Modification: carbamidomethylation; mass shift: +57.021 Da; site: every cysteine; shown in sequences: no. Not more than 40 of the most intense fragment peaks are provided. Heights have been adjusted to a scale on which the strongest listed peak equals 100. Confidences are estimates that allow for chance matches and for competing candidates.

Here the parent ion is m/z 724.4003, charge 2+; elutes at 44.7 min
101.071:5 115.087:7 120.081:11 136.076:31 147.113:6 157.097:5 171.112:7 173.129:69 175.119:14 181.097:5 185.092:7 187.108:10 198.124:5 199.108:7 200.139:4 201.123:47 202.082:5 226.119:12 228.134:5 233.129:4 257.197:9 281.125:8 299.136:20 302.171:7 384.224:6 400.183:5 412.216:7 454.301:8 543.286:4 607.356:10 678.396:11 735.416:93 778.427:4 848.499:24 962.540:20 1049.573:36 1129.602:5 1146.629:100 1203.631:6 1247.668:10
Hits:
1. TVTPSNIGAGYVLR (99%)
PTMs: none
Molecular formula: C64H106N18O20
Error: +2.0 ppm
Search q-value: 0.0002
Protein match: Alanine--tRNA ligase (alaS, S6A904)
Protein positions: 299-312
Measured neutral mass: 1446.786 Da
Order taken from the database: T1-V2, G10-L13
Fragment annotation: y11 1146.63; y7 735.42; a2 173.13; b2 201.12; y10 1049.57; imm. Y 136.08; y8 848.50; y9 962.54; internal PSN 299.14; y1 175.12; y6 678.40; y12 1247.67; y5 607.36; internal PSN-H2O 281.13; internal IG 171.11; internal PS 185.09; b3 302.17; internal PSNI 412.22; internal TP 199.11; internal PS-CO 157.10; internal TPSN 400.18; internal NI 228.13; y11-NH3 1129.60; internal SN 202.08; internal TP-H2O 181.10; internal NI-CO 200.14

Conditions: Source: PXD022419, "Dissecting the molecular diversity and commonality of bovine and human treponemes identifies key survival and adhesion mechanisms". Conditions of this sample: organism: Treponema pedis; material: cell pellet. Digestion enzyme: trypsin. Spectra were acquired on Q Exactive.